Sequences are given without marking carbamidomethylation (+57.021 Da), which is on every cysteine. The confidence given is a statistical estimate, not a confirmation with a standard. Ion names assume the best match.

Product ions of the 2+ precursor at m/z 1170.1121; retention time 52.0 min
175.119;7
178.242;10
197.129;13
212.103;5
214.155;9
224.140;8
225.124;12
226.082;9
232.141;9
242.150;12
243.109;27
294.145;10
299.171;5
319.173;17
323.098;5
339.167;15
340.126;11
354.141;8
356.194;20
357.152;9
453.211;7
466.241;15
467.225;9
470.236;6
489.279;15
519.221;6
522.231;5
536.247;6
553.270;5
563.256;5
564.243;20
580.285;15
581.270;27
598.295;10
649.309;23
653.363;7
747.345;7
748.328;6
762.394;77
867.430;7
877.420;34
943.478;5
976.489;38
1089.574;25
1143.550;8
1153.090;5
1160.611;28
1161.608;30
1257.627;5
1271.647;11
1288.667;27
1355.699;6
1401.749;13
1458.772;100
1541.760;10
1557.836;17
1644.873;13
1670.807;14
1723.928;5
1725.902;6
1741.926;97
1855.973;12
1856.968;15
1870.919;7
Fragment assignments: 1458.772 = y14, 1741.926 = y17, 762.394 = y7, 976.489 = y9, 877.420 = y8, 1161.608 = parent-NH3(2+), 1160.611 = y11, 581.270 = b5-NH3, 1288.667 = y12, 243.109 = internal NQ, 1089.574 = y10, 649.309 = y6, 356.194 = b3, 319.173 = y3, 1557.836 = y15, 580.285 = b5-H2O, 1856.968 = y18 isotope, 466.241 = b4-H2O, 489.279 = y5, 339.167 = b3-NH3, 1401.749 = y13, 1644.873 = y16, 225.124 = b2-NH3, 1855.973 = y18, 242.150 = b2, 1271.647 = y12-NH3, 598.295 = b5, 232.141 = y2, 357.152 = internal NQN, 214.155 = a2, 467.225 = b4-NH3, 224.140 = b2-H2O, 175.119 = y1, 470.236 = internal LNQN, 299.171 = internal GLQ, 1723.928 = y17-H2O, 212.103 = internal NP
Top candidate: QLNQNPSVGLQAIVDICGLSGR, near certain
Mods: only the fixed ones
Molecular formula: C98H167N31O33S
Mass error: +1.4 ppm
Intensity explained: 79%
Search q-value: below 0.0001
Precursor neutral mass: 2338.210 Da
Order not shown by the fragments: Q1-L2, G18-L19

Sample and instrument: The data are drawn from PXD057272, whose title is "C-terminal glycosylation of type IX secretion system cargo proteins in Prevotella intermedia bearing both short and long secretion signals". Sample: Prevotella intermedia ATCC 25611 = DSM 20706. Experimental condition: strain: ATCC 25611; medium: brain-heart infusion and tryptic soy broth with hemin, vitamin K and cysteine; time: 24 h growth. Proteins were digested with trypsin. Recorded on Orbitrap Fusion Lumos.